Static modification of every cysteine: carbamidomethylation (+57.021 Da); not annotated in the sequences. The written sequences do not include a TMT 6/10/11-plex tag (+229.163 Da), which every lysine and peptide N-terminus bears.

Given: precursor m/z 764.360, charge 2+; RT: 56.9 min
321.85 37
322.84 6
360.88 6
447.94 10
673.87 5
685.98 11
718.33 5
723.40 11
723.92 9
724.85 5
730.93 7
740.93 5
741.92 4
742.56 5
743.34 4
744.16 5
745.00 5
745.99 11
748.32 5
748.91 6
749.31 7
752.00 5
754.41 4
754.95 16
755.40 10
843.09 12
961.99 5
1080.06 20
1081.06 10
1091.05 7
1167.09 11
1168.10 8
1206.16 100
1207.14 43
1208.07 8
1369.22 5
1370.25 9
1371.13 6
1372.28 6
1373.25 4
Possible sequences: {"MSPGSCLEDFR": "fairly high"}
PTMs: only the fixed ones
Chemical formula: C61[13C]4H103N16[15N]O21S2
Matched intensity: 60%
Backbone bonds with an ion: 5 of 10
Protein: Collagen alpha-4(IV) chain (COL4A4, P53420)
Position in protein: 1617-1627
Species: Homo sapiens
Observed mass: 1526.705 Da
Fragment annotation:
mz,ion
1206.16,b9
1207.14,b9 13C
321.85,y2
1080.06,y9
754.95,prec-H2O++
1167.09,y10
1081.06,y9 13C
447.94,b2
1168.10,y10 13C
1091.05,b8
360.88,b1
961.99,b7

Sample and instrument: The sample under study is from Homo sapiens. Capsules decellularized, lysed in SDS, S-trap trypsin digestion, TMT 11-plex labeling, pH 9 reversed-phase step elution by ACN percentage, then low-pH C18 nanoLC on Orbitrap Fusion with MS3 reporter detection. Experimental condition: material: lens capsule; fraction: 17% acetonitrile elution step. Digestion enzyme: trypsin. Fragment spectra were generated by CID and measured on Orbitrap Fusion. Fragment tolerance: 0.5 m/z.